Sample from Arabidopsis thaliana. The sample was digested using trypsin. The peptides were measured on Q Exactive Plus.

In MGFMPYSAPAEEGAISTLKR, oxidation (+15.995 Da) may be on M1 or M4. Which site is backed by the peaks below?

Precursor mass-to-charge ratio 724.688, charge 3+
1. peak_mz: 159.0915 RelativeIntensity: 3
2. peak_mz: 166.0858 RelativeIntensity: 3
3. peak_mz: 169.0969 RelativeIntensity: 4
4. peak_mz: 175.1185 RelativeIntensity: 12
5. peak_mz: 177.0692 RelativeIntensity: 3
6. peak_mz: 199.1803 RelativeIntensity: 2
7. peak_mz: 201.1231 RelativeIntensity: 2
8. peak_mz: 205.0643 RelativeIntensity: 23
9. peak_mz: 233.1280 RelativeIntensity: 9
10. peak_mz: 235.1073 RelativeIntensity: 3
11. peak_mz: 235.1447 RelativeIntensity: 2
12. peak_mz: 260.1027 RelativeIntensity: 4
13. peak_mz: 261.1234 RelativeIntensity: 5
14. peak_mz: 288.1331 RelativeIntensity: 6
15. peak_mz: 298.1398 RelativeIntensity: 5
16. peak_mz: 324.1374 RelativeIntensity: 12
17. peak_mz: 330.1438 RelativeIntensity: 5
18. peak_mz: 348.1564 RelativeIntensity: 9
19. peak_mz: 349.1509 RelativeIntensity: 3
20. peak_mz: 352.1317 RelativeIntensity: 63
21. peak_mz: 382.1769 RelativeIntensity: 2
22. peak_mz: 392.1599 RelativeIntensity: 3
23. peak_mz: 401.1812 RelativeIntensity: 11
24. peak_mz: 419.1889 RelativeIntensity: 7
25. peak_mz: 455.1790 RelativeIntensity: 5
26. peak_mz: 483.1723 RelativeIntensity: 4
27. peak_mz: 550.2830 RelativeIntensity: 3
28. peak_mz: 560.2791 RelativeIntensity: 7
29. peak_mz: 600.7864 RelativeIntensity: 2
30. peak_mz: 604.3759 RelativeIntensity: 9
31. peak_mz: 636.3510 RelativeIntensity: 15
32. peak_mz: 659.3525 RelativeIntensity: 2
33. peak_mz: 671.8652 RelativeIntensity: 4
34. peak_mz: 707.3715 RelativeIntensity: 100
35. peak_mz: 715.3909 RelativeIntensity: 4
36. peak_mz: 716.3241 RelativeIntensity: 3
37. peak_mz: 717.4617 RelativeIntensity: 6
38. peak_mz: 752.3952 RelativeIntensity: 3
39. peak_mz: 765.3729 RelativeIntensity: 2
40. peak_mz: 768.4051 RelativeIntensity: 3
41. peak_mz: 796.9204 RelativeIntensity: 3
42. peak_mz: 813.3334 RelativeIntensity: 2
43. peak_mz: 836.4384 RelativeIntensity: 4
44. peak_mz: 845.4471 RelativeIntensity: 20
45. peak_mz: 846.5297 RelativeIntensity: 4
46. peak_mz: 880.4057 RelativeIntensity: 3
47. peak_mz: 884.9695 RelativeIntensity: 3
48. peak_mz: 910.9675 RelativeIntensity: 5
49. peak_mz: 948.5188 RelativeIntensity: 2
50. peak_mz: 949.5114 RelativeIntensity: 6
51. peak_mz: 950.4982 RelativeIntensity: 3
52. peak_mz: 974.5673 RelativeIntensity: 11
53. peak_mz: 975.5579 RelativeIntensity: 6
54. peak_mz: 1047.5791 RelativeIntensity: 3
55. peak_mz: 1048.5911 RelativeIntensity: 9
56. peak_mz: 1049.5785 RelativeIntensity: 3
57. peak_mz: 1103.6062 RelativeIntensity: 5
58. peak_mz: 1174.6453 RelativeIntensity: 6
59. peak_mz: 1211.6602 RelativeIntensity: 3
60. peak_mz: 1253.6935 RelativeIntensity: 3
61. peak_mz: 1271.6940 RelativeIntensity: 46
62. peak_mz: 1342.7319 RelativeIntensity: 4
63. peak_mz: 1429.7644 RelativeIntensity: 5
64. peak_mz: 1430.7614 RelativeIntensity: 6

Modification site M1, peptide M[Oxidation]GFMPYSAPAEEGAISTLKR. The modification must be on M1, not on M4, to fit b2+ at 205.0643, b3+ at 352.1317 and y17++ at 910.9675.

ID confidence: 99%
Peak assignments: {"int(AP)": 169.0969, "y1+": 175.1185, "a2+": 177.0692, "int(IS)": 201.1231, "b2+": 205.0643, "int(PY-CO)": 233.1280, "int(PY)": 261.1234, "b3-CH4SO+": 288.1331, "int(PAE)": 298.1398, "a3+": 324.1374, "int(PYS-H2O)": 330.1438, "int(PYS)": 348.1564, "b3+": 352.1317, "a4+": 455.1790, "b4+": 483.1723, "y5+": 604.3759, "y12++": 636.3510, "y13++": 671.8652, "y14++": 715.3909, "y6+": 717.4617, "y15++": 796.9204, "y16-H2O++": 836.4384, "y16++": 845.4471, "y17++": 910.9675, "y9+": 974.5673, "y10+": 1103.6062, "y11+": 1174.6453, "y12-H2O+": 1253.6935, "y12+": 1271.6940, "y13+": 1342.7319, "y14+": 1429.7644, "y14+ isotope": 1430.7614}